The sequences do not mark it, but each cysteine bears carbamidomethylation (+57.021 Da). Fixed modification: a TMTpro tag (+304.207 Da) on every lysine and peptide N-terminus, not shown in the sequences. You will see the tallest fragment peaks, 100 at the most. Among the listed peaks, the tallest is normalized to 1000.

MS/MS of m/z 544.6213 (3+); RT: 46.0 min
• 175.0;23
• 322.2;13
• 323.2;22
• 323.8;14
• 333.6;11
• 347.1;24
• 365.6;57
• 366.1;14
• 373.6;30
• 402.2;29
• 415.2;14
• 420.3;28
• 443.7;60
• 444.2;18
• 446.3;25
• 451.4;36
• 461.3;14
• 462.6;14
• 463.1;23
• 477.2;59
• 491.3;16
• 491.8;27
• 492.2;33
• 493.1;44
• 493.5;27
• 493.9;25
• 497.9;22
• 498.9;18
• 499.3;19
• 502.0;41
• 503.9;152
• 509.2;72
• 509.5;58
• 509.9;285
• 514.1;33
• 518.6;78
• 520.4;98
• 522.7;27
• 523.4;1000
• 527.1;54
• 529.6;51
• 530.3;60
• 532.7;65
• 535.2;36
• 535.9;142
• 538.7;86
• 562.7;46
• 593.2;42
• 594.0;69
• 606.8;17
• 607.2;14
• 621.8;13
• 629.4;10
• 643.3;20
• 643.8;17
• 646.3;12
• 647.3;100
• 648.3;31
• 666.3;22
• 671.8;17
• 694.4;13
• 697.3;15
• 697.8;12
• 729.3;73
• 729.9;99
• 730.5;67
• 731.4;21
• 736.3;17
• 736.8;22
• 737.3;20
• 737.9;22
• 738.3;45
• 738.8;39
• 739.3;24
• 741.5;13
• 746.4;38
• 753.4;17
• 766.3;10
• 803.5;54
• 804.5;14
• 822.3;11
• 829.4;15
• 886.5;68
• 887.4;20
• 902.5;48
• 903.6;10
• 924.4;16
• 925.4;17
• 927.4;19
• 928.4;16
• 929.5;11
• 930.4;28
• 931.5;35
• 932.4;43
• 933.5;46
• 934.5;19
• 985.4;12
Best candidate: DGAVVGVHM[Oxidation]VGDR (very strong)
Chemical formula: C62[13C]7H115N19[15N]2O22S | Monoisotopic mass: 1630.8422 Da | Mass error: -0.1 ppm | Bonds covered: 10 of 12 | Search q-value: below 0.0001 | Order not shown by the fragments: A3-V4, G11-D12
Peak assignments: 647.3 b4; 520.4 b8++ or a3; 538.7 precursor-H2O+++; 594.0 b9++; 886.5 y8; 443.7 y8++; 477.2 b2; 803.5 b6; 902.5 b7; 593.2 y5; 746.4 b5; 648.3 b4 M+1; 402.2 b6++; 420.3 b1; 446.3 y4; 347.1 y3; 175.0 y1; 887.4 y8 M+1; 804.5 b6 M+1; 903.6 b7 M+1

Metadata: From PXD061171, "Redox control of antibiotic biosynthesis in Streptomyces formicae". The sample comes from Streptomyces formicae. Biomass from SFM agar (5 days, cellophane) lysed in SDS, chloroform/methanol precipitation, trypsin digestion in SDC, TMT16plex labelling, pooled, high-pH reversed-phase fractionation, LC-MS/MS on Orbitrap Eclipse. The sample: material: whole-cell biomass; medium: SFM agar; time: 5 days growth. Digestion enzyme: trypsin. Setup: Orbitrap Eclipse, CID. MS2 resolution: low (0.5 m/z tolerance).